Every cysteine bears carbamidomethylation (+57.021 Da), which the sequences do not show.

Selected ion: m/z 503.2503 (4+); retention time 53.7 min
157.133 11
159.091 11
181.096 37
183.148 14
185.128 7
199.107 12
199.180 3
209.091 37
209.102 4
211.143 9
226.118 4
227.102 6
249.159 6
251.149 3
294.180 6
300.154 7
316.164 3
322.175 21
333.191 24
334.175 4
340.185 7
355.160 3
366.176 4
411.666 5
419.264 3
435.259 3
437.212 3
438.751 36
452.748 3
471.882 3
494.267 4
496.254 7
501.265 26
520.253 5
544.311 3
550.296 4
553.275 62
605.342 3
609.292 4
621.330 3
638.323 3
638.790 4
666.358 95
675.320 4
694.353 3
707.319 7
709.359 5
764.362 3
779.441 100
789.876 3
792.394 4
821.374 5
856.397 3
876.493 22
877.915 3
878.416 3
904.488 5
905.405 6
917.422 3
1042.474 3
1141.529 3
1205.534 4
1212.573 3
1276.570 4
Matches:
- LAALDLHAYWM[+15.9949]AHPQEK | fairly confident
Modifications: oxidation on M11 | Chemical formula: C92H136N24O25S | Calculated monoisotopic mass: 2008.9829 Da | Precursor mass error: -5.4 ppm | Bond coverage: 11 of 16 | Observed mass: 2008.972 Da | Order not shown by the fragments: L1-A2, D5-L6, P14-K17
Peak annotations: 157.133 = a2, 159.091 = W immonium, 185.128 = b2, 471.882 = y11(3+), 501.265 = y4, 609.292 = y15(3+), 638.323 = y5, 638.790 = y10(2+), 675.320 = y11-CH4SO(2+), 707.319 = y11(2+), 709.359 = y6, 792.394 = y7-CH4SO, 821.374 = y13(2+), 856.397 = y7, 877.915 = y14(2+), 878.416 = y14(2+) 13C, 1042.474 = y8, 1205.534 = y9, 1212.573 = y10-CH4SO, 1276.570 = y10

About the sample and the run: Protease: trypsin. Instrument used: Orbitrap Fusion Lumos. Fragmentation used: HCD.